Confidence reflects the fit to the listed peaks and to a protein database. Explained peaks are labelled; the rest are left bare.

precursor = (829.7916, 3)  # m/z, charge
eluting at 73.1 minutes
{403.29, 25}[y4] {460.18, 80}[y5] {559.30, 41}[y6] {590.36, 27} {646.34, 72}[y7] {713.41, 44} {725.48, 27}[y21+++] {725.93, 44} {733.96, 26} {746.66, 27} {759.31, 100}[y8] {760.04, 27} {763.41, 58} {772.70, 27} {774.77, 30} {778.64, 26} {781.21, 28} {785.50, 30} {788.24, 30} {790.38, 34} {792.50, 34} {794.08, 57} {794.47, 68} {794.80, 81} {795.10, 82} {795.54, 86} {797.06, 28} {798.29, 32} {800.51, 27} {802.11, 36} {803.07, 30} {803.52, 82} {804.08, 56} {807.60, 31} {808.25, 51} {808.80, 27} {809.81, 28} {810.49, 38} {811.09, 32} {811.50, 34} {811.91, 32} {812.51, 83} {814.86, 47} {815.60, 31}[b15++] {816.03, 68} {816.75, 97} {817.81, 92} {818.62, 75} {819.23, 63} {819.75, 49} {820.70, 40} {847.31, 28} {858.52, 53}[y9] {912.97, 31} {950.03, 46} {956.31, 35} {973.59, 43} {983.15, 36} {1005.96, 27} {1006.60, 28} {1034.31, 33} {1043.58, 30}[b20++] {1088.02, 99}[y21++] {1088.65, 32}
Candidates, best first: {"LSLPLGTTLDRYEGLVLSVGGNGR": "90%"}
Modifications: none
Elemental formula: C109H183N31O35
Matched intensity: 19%
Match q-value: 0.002
Measured neutral mass: 2486.353 Da

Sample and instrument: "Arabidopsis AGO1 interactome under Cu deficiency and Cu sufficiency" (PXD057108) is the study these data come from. Origin (species): Arabidopsis thaliana. Sample conditions: strain: Col-0; material: seedlings; time: 12 days growth; extract: Strep-Tactin affinity purification of TST-AGO1 complexes. Digest: trypsin. Instrument = Orbitrap Fusion; fragmentation = CID. MS2 resolution: low (0.5 m/z tolerance).